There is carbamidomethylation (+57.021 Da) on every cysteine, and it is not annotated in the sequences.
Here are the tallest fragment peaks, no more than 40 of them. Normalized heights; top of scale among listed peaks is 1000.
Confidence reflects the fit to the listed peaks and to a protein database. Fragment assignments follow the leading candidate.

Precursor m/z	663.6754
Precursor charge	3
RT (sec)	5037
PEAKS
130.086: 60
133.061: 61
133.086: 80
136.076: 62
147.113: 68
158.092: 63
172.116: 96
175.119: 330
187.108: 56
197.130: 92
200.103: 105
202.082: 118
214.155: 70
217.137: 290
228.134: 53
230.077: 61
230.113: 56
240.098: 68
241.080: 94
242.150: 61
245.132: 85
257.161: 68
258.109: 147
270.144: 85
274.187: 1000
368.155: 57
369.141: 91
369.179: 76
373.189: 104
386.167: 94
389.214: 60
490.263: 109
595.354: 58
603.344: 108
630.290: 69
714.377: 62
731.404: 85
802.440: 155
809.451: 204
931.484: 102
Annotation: 175.119 = y1, 274.187 = y2, 389.214 = y3, 490.263 = y4, 603.344 = y5, 731.404 = y6, 802.440 = y7, 931.484 = y8, 245.132 = b2, 373.189 = b3, 630.290 = b5, 158.092 = y1-NH3, 257.161 = y2-NH3, 714.377 = y6-NH3, 217.137 = a2, 200.103 = internal AQ, 202.082 = internal SN, 214.155 = internal IQ-CO, 228.134 = internal NL, 230.113 = internal QE-CO, 240.098 = internal QE-H2O, 242.150 = internal IQ, 258.109 = internal QE, 368.155 = internal QEQ-H2O, 386.167 = internal QEQ
Candidates:
- MIQEQISNLEAQITDVR selected as M+1 (0.45)
- MIQEQISN[+0.9840]LEAQITDVR (0.40)
A deamidated peptide is hard to tell from a heavier isotope of the unmodified one.

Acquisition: Sample organism: Homo sapiens. Recorded for this sample: material: aqueous humor; method: label-free shotgun LC-MS/MS, Q Exactive. Peptide fragmentation: HCD.